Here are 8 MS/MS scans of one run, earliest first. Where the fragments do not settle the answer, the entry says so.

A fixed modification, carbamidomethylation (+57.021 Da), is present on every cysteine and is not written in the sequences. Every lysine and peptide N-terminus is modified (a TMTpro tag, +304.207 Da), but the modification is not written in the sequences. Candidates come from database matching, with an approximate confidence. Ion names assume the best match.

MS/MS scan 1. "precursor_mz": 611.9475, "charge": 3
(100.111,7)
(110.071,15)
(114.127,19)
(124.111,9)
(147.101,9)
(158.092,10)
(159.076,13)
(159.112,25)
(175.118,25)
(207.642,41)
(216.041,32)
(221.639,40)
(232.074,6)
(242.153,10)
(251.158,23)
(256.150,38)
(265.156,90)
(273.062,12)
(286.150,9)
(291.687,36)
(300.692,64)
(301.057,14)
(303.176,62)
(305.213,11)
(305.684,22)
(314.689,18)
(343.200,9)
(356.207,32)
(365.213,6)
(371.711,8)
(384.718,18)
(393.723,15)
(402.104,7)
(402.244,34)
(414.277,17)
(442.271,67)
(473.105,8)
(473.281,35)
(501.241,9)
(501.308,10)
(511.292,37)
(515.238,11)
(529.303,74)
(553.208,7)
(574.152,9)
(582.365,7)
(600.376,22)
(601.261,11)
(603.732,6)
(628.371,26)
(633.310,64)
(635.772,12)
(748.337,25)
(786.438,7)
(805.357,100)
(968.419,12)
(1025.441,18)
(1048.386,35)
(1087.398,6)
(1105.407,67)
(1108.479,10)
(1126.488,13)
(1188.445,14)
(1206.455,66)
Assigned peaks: 110.071 Imm-H; 158.092 y1-NH3; 159.076 int(TG); 175.118 y1; 216.041 Imm-Y(ph); 221.639 b1^2+; 232.074 int(CA); 256.150 b2-H2O^2+; 265.156 b2^2+; 273.062 int(GY[Phospho]-CO); 286.150 y3-NH3; 301.057 int(GY[Phospho]); 303.176 y3; 305.213 cleaved tag; 305.684 b3-H2O^2+; 314.689 b3^2+; 356.207 b4-H2O^2+; 365.213 b4^2+; 384.718 b5-H2O^2+; 393.723 b5^2+; 402.104 int(TGY[Phospho]); 402.244 y4; 414.277 a1; 442.271 b1; 473.105 int(GY[Phospho]GD); 473.281 y5; 501.308 a2; 511.292 b2-H2O; 515.238 b6^2+; 529.303 b2; 553.208 y10^2+; 600.376 a3; 601.261 b8^2+; 603.732 y11^2+; 628.371 b3; 633.310 y6; 748.337 y7; 786.438 b5; 805.357 y8; 1048.386 y9; 1087.398 y10-H2O; 1105.407 y10; 1188.445 y11-H2O; 1206.455 y11
Sequence: HSVTGY[Phospho]GDCAVGAR
Posterior probability: 85%
Other candidates: HSVT[Phospho]GYGDCAVGAR (10%)

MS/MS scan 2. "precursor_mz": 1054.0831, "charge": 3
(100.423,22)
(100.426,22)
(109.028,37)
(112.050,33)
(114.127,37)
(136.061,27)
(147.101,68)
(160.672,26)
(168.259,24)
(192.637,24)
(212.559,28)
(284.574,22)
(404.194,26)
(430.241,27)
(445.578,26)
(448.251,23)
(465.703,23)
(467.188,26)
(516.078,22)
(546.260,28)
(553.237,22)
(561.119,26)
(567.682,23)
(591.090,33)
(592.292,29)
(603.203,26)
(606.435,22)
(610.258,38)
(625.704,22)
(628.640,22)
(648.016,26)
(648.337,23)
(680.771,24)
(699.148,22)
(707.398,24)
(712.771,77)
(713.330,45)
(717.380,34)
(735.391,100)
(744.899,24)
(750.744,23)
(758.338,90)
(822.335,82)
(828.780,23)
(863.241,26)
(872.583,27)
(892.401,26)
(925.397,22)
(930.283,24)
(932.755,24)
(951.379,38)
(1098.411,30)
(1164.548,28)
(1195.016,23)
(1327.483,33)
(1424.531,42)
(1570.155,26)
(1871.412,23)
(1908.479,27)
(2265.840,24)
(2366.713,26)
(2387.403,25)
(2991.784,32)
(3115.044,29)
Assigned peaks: 467.188 y9-H2O^2+; 546.260 y6-CH4SO; 553.237 y5; 561.119 int(SDY[Phospho]D); 603.203 int(PNDM[Oxidation]E); 610.258 y6; 680.771 y13-CH4SO^2+; 707.398 a4; 712.771 y13^2+; 717.380 b4-H2O; 735.391 b4; 758.338 y8-CH4SO; 822.335 y8; 951.379 y9; 1098.411 y10; 1327.483 y12; 1424.531 y13
Sequence: QNSTPESDY[Phospho]DNTPNDM[Oxidation]EPDGM[Oxidation]GSSR
Posterior probability: 70%
Other candidates: QNSTPES[Phospho]DYDNTPNDM[Oxidation]EPDGM[Oxidation]GSSR (15%)

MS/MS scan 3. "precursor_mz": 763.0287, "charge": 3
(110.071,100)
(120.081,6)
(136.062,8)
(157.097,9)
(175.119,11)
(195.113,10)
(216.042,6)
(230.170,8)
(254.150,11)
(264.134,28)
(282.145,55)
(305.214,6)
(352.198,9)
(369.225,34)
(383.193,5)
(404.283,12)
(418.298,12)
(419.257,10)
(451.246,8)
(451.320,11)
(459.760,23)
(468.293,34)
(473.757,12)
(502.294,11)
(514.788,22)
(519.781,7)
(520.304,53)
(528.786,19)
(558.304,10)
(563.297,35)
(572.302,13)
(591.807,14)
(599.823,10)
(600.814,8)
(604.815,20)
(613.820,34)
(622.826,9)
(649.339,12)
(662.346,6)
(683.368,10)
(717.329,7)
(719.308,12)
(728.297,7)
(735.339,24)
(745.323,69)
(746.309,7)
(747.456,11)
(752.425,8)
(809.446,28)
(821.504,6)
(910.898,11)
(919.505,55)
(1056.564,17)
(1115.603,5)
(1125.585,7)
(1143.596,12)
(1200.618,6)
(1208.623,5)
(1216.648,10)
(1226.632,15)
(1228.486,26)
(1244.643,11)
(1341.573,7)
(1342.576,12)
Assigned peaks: 110.071 Imm-H; 120.081 Imm-F; 175.119 y1; 216.042 Imm-Y(ph); 305.214 cleaved tag; 352.198 y3-NH3; 369.225 y3; 404.283 b1; 468.293 y4; 473.757 b6^2+; 752.425 b4; 809.446 b5; 1228.486 y10; 1341.573 y11
Sequence: VFSNGHLGSEEY[Phospho]DVPPR
Posterior probability: 99%

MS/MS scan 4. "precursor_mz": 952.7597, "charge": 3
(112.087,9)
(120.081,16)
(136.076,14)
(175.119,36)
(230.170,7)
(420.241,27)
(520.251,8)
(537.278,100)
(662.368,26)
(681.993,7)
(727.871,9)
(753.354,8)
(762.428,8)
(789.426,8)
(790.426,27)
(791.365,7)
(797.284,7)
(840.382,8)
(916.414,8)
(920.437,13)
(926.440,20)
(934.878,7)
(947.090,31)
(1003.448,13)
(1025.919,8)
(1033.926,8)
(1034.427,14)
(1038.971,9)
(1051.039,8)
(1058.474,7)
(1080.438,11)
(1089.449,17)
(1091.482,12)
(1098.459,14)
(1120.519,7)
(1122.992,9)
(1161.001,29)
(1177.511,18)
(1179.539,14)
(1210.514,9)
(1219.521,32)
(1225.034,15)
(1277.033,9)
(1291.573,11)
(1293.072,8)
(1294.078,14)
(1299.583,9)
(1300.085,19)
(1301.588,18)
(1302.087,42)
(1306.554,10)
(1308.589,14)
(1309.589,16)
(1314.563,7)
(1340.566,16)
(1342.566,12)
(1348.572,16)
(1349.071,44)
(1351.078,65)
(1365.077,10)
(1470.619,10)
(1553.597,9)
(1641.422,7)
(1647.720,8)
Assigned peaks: 112.087 Imm-R-NH3; 120.081 Imm-F; 136.076 Imm-Y; 175.119 y1; 420.241 b1; 520.251 y4-NH3; 537.278 y4; 662.368 b3; 753.354 y6; 762.428 a4; 790.426 b4; 840.382 b10^2+; 916.414 y7; 934.878 y14^2+; 947.090 precursor-NH3^3+; 1003.448 y8; 1033.926 y16^2+; 1034.427 y16^2+ isotope; 1089.449 y17-NH3^2+; 1177.511 y10; 1210.514 y19-NH3^2+; 1306.554 y11
Sequence: DLEQPTY[Phospho]RYESSSYTDQFSR
Posterior probability: 65%
Other candidates: DLEQPTYRY[Phospho]ESSSYTDQFSR (30%)

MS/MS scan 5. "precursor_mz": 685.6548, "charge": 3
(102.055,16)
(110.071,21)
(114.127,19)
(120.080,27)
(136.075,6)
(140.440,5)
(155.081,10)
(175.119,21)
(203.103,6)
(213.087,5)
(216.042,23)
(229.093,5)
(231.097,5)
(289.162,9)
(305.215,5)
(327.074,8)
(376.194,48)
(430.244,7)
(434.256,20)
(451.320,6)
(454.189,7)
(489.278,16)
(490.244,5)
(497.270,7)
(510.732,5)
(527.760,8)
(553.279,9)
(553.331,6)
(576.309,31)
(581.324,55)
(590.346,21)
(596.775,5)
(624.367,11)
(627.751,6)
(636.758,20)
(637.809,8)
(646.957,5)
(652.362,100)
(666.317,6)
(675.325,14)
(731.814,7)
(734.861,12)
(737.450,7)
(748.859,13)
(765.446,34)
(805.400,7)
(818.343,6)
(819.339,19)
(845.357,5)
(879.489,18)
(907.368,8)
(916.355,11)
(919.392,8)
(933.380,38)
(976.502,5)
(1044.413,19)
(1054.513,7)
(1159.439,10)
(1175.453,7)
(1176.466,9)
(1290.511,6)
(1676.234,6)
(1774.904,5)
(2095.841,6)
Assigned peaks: 102.055 Imm-E; 120.080 Imm-F; 136.075 Imm-Y; 175.119 y1; 216.042 Imm-Y(ph); 229.093 int(NN); 289.162 y2; 305.215 cleaved tag; 376.194 y3; 434.256 b1; 489.278 y4; 553.331 a2; 576.309 y5; 581.324 b2; 624.367 a3; 636.758 y10-H2O^2+; 652.362 b3; 737.450 a4; 765.446 b4; 819.339 y6; 879.489 b5; 916.355 y7-NH3; 933.380 y7; 976.502 b6-NH3; 1044.413 y8-H2O; 1159.439 y9-NH3; 1176.466 y9; 1290.511 y10
Sequence: EFALNNENY[Phospho]SLSNR
Posterior probability: 99%

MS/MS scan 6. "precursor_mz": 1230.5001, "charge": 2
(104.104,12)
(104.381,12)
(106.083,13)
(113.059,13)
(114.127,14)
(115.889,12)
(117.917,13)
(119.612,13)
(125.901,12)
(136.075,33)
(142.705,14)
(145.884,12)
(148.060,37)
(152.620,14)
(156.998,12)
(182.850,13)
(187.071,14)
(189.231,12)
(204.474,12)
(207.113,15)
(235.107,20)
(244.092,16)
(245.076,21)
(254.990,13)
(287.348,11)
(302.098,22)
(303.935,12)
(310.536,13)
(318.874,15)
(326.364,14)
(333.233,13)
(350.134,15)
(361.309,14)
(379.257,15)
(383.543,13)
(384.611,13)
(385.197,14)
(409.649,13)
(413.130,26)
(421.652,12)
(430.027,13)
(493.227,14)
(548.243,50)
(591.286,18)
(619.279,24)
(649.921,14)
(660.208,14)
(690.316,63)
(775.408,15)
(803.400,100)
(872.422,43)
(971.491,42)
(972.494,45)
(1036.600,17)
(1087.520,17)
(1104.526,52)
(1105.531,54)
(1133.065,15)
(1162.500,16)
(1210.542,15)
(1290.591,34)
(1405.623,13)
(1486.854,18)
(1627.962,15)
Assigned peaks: 136.075 Imm-Y; 148.060 y1; 302.098 int(DGE); 350.134 int(DYA); 548.243 b1; 591.286 a2; 619.279 b2; 690.316 b3; 775.408 a4; 803.400 b4; 872.422 b5-H2O; 971.491 b6-H2O; 972.494 b6-H2O isotope; 1104.526 b7; 1105.531 b7 isotope; 1290.591 b9; 1405.623 b10
Sequence: Y[Phospho]AALSVDGEDENEGEDYAE
Posterior probability: 90%

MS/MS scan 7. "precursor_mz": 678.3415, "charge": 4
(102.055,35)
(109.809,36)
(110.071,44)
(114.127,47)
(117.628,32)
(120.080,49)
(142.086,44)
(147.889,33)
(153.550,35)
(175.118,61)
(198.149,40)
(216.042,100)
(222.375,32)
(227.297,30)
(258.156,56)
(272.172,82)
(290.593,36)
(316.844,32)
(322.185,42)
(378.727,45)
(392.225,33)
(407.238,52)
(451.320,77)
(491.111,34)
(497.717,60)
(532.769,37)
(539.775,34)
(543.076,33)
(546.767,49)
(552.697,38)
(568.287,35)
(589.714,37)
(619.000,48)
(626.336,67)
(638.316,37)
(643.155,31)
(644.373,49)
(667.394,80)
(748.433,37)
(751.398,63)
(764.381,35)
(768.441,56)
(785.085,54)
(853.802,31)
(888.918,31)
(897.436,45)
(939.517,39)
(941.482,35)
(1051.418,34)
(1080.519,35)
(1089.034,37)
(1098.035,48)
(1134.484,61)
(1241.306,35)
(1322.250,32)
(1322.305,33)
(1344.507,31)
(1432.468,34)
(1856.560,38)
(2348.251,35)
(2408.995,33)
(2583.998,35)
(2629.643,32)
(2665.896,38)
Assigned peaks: 175.118 y1; 216.042 Imm-Y(ph); 258.156 y4^2+; 272.172 y2; 322.185 y6^2+; 378.727 y7^2+; 407.238 y8^2+; 626.336 y6-NH3; 644.373 b11^2+; 897.436 y18-H3PO4^2+; 1098.035 y22-H3PO4^2+
Sequence: LSSARPGGLGSSS[Phospho]LY[Phospho]GLGASRPR
Posterior probability: 20%
Other candidates: LSSARPGGLGSS[Phospho]SLY[Phospho]GLGASRPR (20%); LS[Phospho]SARPGGLGSSSLY[Phospho]GLGASRPR (20%); LSS[Phospho]ARPGGLGSSSLY[Phospho]GLGASRPR (10%)

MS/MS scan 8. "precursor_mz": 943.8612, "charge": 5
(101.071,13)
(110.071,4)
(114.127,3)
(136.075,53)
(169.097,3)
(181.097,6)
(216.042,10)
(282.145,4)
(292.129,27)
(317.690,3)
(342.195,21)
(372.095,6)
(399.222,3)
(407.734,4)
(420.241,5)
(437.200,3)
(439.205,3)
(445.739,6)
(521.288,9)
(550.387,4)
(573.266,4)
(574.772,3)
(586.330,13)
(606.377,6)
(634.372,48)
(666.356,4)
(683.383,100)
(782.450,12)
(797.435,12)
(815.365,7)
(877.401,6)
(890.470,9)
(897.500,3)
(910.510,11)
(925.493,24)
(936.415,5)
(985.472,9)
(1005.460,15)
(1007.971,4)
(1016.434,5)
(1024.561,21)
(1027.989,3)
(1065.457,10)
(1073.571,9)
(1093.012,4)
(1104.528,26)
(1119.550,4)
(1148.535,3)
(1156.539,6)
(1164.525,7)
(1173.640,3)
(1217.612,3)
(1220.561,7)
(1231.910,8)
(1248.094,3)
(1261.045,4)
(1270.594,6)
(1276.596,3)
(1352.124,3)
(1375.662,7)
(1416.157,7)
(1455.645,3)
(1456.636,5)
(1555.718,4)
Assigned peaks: 101.071 Imm-Q; 110.071 Imm-H; 136.075 Imm-Y; 216.042 Imm-Y(ph); 282.145 int(PPS); 292.129 int(YQ); 342.195 y6^2+; 372.095 int(Y[Phospho]Q); 420.241 b1; 521.288 b2; 586.330 y5; 606.377 a3; 634.372 b3; 666.356 y6-NH3; 683.383 y6; 782.450 y7; 797.435 b4; 897.500 a5; 910.510 y8; 925.493 b5; 1024.561 b6; 1073.571 y9
Sequence: DTIYQVPPSY[Phospho]QNQGIYQVPTGHGTQEQEVYQVPPSVQR
Posterior probability: 30%
Other candidates: DTIYQVPPSYQNQGIY[Phospho]QVPTGHGTQEQEVYQVPPSVQR (25%); DTIY[Phospho]QVPPSYQNQGIYQVPTGHGTQEQEVYQVPPSVQR (20%); DTIYQVPPSYQNQGIYQVPTGHGT[Phospho]QEQEVYQVPPSVQR (5%)

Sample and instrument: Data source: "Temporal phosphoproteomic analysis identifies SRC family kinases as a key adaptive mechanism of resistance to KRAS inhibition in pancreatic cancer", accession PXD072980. Taxon: Homo sapiens. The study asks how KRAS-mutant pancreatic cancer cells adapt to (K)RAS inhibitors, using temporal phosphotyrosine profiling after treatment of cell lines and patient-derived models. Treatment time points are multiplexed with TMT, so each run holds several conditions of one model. Sample details: strain: SU.86.86; material: pancreatic cancer cells. Protein digestion was performed with trypsin. MS/MS on Orbitrap Exploris 480, fragmentation by HCD.